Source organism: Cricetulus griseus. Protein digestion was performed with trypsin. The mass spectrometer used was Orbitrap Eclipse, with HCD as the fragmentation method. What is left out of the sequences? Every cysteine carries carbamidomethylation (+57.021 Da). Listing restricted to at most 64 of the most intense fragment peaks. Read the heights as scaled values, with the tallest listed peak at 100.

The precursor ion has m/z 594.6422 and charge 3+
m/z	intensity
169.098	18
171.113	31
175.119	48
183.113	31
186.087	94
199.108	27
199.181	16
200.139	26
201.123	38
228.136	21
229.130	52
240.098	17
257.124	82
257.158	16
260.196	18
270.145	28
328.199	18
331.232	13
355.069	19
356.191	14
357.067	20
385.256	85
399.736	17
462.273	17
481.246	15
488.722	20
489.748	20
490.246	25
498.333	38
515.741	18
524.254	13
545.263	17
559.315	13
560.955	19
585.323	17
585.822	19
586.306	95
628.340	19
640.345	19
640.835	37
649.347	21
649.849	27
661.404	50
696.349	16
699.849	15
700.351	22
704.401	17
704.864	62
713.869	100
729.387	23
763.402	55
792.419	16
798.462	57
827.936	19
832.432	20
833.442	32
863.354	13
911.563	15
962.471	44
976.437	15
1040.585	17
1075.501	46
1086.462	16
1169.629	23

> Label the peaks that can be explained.
175.12	y1
385.26	y3
498.33	y4
661.40	y5
798.46	y6
399.74	y6²⁺
1040.59	y8
1169.63	y9
585.32	y9²⁺
649.35	y10²⁺
713.87	y11²⁺
763.40	y12²⁺
186.09	b3
257.12	b4
356.19	b5
640.35	y10-H2O²⁺
640.84	y10-NH3²⁺
704.86	y11-H2O²⁺
229.13	a4
328.20	a5
171.11	int(AV)
585.82	y9²⁺ 13C
649.85	y10²⁺ 13C

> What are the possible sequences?
AGGAVEQEELHYIPIR
Certainty: 99%
Close rivals: none found
Probable second peptide in the scan: QVEEEIMALK/2 at m/z 595.31, with b2 228.14, y2 260.20, y3 331.23, y4 462.27, y6 704.40, y7 833.44